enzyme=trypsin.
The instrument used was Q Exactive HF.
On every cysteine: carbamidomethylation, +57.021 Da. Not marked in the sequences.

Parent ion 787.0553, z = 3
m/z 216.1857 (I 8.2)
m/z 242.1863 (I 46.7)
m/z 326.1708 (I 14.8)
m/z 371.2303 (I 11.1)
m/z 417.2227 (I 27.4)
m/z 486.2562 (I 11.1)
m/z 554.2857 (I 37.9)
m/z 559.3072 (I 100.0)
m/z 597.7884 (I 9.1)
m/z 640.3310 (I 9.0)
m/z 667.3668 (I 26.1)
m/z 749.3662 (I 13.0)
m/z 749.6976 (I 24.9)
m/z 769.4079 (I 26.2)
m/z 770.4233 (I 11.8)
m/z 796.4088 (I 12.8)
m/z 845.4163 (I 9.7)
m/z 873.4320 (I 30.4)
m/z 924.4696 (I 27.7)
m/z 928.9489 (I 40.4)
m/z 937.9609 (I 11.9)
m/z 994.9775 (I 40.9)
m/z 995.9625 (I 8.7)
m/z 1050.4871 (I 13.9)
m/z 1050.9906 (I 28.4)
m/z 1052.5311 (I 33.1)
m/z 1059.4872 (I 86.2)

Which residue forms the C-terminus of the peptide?
It is arginine (R).

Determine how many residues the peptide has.
Peptide length = 20 residues.

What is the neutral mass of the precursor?
2358.144 Da, from (m/z − 1.00728) × 3.

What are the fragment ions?
417.2227 (y3); 554.2857 (y4); 667.3668 (y5); 796.4088 (y6); 924.4696 (y7); 1052.5311 (y8); 873.4320 (y15++); 994.9775 (y17++); 1059.4872 (y18++); 749.3662 (y19+++); 242.1863 (b2); 371.2303 (b3); 486.2562 (b4); 597.7884 (b11++); 928.9489 (y16-NH3++); 1050.4871 (y18-H2O++); 1050.9906 (y18-NH3++); 749.6976 (y19+++ isotope)

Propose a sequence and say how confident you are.
LKEDQGNSQGHLQQELHNQR 99%